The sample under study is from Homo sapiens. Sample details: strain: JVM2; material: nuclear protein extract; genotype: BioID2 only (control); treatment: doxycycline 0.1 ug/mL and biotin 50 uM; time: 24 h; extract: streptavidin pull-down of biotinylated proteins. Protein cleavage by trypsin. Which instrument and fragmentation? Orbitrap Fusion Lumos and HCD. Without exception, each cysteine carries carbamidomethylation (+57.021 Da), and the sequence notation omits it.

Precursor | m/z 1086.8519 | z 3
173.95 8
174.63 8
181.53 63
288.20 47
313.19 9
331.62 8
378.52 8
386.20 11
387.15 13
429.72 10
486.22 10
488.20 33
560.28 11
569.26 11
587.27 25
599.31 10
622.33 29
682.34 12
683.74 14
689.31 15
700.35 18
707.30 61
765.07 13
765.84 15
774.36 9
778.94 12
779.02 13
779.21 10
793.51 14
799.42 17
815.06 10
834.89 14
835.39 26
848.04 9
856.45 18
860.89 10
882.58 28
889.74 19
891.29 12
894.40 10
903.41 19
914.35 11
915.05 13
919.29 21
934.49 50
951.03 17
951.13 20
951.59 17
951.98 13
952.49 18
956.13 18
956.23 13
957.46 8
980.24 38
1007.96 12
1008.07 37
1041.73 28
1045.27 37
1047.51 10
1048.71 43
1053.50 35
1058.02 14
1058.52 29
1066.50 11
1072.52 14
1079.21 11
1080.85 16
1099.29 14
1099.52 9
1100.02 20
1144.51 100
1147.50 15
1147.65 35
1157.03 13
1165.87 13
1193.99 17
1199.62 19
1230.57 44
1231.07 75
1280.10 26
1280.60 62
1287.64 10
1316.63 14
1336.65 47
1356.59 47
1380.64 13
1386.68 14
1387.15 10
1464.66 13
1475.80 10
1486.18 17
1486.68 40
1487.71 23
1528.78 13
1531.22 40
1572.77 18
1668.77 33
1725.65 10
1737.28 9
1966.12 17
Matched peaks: y2 (288.20); int. PSK (313.19); y3-NH3 (386.20); int. PSSD (387.15); int. PSSDV (486.22); b5 (488.20); b6-H2O (569.26); b6 (587.27); int. PSSDVL (599.31); b7-H2O (682.34); b7 (700.35); y6 (774.36); b8 (799.42); y15++ (834.89); y15++ isotope (835.39); y16-H2O++ (894.40); b17++ (951.98); b17++ isotope (952.49); b19++ (1058.02); b19++ isotope (1058.52); prec-H2O+++ (1080.85); y19++ (1099.52); y19++ isotope (1100.02); y10 (1144.51); y20++ (1157.03); y21++ (1230.57); y21++ isotope (1231.07); y22++ (1280.10); y22++ isotope (1280.60); y23++ (1336.65); y12 (1356.59); b27++ (1486.18); b27++ isotope (1486.68); b14-H2O (1572.77); y15 (1668.77)
Putative peptide: TPSSDVLVFDYTKHPSKPDPSGECNPDLR (high, 90%)
Mods: only the fixed ones
Elemental formula: C141H216N38O49S
Theoretical neutral mass: 3257.5299 Da
Matched intensity: 43%
Cleavages seen: 11 of 28
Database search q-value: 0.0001
Source protein: Histone-binding protein RBBP4 (RBBP4, Q09028)
Protein's organism: Homo sapiens
Neutral mass: 3257.534 Da
Stretches of unproven order: T1-D5, Y11-H14, P15-K17, P18-D19, P20-E23, C24-D27, L28-R29